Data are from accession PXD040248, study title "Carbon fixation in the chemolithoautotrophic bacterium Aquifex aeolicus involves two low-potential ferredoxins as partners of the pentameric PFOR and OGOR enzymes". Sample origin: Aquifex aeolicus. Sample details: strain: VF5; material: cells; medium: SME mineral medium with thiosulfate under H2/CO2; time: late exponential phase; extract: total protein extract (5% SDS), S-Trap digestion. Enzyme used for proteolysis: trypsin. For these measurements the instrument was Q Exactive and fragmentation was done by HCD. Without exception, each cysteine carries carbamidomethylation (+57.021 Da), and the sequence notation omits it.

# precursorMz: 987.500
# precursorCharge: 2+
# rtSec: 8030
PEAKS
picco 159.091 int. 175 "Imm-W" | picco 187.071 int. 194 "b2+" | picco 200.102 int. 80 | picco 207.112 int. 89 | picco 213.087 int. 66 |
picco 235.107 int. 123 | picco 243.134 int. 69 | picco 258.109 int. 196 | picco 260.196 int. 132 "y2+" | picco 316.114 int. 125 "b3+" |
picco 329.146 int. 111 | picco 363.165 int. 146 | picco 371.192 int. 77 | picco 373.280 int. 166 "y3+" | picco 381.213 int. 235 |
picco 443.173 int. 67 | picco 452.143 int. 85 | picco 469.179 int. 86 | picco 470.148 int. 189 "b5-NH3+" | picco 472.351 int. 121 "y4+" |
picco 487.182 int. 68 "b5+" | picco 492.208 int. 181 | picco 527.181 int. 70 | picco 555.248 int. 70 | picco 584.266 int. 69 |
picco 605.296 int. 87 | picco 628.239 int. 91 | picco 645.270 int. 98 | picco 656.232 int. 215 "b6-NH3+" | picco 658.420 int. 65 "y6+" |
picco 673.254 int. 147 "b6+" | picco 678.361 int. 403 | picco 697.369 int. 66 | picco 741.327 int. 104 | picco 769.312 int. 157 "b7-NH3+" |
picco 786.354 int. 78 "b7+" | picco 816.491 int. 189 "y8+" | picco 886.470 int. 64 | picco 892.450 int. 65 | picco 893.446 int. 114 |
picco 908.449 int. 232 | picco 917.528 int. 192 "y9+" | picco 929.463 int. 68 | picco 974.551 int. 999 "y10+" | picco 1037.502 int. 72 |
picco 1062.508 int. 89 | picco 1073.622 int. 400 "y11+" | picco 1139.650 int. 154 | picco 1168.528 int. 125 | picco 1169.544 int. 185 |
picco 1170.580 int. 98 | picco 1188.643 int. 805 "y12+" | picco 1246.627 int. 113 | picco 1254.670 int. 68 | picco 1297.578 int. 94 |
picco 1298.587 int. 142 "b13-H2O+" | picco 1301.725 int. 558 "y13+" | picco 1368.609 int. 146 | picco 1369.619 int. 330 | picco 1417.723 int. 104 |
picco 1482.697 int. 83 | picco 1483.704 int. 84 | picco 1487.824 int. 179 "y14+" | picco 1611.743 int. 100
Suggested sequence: GEEGNWLDVGTGTGEVLLK - strong
Monoisotopic mass: 1972.9742 Da
Share of listed intensity explained: 51%
Bonds covered: 13 of 18
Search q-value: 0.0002
From protein: Methyltransferase type 11 domain-containing protein (aq_338, O66670)
Position in protein: 42-60
Protein's organism: Aquifex aeolicus
Cleavage: one end was not made by the enzyme
Residues the ladder does not order: G1-E2, G4-N5, G12-T13, G14-E15, L18-K19